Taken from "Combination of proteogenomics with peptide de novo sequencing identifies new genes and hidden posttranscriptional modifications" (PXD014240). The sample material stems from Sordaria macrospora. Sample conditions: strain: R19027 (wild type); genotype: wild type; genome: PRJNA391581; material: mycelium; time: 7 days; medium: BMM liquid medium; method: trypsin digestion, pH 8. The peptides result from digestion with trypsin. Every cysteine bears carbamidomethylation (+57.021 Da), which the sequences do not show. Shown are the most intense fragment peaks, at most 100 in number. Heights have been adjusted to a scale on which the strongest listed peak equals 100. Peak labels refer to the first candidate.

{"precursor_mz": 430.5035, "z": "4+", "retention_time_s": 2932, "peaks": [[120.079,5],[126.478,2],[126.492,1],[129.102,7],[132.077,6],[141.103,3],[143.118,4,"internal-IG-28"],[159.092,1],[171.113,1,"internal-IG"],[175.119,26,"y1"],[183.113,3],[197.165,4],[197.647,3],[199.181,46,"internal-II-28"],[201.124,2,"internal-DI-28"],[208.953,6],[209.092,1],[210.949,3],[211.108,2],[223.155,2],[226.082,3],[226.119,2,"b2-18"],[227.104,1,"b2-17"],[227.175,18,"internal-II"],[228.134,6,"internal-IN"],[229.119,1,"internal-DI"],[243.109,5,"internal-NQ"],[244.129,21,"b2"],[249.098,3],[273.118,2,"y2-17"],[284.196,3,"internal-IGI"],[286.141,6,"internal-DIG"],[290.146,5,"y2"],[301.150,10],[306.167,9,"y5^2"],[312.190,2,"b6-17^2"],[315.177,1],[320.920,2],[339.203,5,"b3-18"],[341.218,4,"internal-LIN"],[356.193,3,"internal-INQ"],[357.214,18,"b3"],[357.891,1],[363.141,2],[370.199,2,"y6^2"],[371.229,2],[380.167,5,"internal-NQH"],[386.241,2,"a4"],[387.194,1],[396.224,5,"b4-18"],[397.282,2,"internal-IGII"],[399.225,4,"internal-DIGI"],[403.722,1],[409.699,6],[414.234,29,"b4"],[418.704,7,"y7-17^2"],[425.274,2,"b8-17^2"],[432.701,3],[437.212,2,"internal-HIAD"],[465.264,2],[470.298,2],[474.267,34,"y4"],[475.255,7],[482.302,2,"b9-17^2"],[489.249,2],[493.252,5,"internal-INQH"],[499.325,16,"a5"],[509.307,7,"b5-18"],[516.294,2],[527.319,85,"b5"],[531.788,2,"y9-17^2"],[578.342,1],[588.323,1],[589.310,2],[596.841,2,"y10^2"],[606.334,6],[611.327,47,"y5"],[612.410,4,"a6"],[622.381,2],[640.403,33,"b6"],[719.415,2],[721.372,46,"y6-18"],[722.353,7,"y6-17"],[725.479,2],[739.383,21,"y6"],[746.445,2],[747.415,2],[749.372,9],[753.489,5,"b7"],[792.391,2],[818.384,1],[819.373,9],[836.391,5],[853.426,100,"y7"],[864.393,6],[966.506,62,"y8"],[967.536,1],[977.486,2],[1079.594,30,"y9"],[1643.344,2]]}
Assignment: KDIGIILINQHIADR [very strong, 99%]
Mods: none; Molecular formula: C76H131N23O22; Calculated monoisotopic mass: 1717.9839 Da; Precursor mass error: +0.6 ppm; Matched intensity: 83%; Cleavages seen: 12 of 14; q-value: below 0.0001; Source protein: V-type proton ATPase subunit F (SMACR_01757, A0A8S9A406)